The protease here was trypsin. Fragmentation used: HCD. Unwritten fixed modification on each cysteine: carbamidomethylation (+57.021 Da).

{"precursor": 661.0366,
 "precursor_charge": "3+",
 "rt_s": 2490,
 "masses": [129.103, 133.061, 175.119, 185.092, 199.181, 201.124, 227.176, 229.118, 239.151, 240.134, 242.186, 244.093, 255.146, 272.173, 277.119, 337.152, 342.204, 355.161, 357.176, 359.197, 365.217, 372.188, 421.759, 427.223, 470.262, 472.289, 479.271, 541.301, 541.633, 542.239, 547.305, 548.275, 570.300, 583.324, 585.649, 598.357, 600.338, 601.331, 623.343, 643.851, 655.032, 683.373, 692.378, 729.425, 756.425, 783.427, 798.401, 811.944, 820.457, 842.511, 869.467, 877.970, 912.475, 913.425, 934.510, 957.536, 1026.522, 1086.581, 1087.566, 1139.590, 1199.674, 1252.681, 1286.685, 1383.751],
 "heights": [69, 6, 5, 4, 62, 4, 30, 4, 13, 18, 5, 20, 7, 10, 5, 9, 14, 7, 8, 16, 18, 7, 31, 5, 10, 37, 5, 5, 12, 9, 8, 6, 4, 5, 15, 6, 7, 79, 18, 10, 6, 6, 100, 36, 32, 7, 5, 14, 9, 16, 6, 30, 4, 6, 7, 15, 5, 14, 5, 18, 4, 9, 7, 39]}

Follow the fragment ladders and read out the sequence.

The neutral mass is 1980.088 Da for the 3+ precursor at m/z 661.0366.

y fragments, read from the C-terminus, starting with one water and one proton (19.018):
y1 175.119: +156.101 = R
y2 272.173: +97.054 = P
y4 472.289: +200.116 = perhaps L/I + S, or T + V (order unknown)
y5 601.331: +129.042 = E
y6 729.425: +128.094 = K
y7 842.511: +113.086 = L/I
y8 957.536: +115.025 = D
y9 1086.581: +129.045 = E
y10 1199.674: +113.093 = L/I
y12 1383.751: +184.077 = perhaps P + S (order unknown)
Subtracting the last y ion from MH+: 597.34 = a gap of unknown composition

b fragments, read from the N-terminus, starting with one proton (1.007):
b2 227.176: +226.169 = a gap consistent with L/I + L/I
b3 342.204: +115.028 = D
b4 470.262: +128.058 = Q
b5 598.357: +128.095 = K
b 1139.590: +541.233 = a gap of unknown composition
b 1252.681: +113.091 = L/I

Partial sequence: (226.169 Da)DQK(184.077 Da)LEDLKE(200.116 Da)PR. Each L may be isoleucine.

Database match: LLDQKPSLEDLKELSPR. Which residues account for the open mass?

226.169 = LL (calculated 226.168)
184.077 = PS (calculated 184.085)
200.116 = LS (calculated 200.116)
Its calculated mass is 1980.089 Da, and the precursor gives 1980.088.

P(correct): 0.99
Identified fragments: 175.12 -> y1, 185.09 -> PS internal, 199.18 -> a2, 201.12 -> SL internal, 227.18 -> b2, 229.12 -> LD internal, 242.19 -> LK internal, 244.09 -> DQ internal, 255.15 -> y2-NH3, 272.17 -> y2, 342.20 -> b3, 357.18 -> LDQ internal, 365.22 -> y6²⁺, 372.19 -> DQK internal, 421.76 -> y7²⁺, 427.22 -> PSLE internal, 470.26 -> b4, 472.29 -> y4, 479.27 -> y8²⁺, 547.31 -> y14³⁺, 570.30 -> b10²⁺, 583.32 -> y5-H2O, 585.65 -> y15³⁺, 598.36 -> b5, 600.34 -> y10²⁺, 601.33 -> y5, 623.34 -> y16³⁺, 643.85 -> y11²⁺, 655.03 -> prec-H2O³⁺, 683.37 -> y12-H2O²⁺, 692.38 -> y12²⁺, 729.43 -> y6, 756.43 -> y13²⁺, 820.46 -> y14²⁺, 842.51 -> y7, 877.97 -> y15²⁺, 934.51 -> y16²⁺, 957.54 -> y8, 1086.58 -> y9, 1139.59 -> b10, 1199.67 -> y10, 1252.68 -> b11, 1286.69 -> y11, 1383.75 -> y12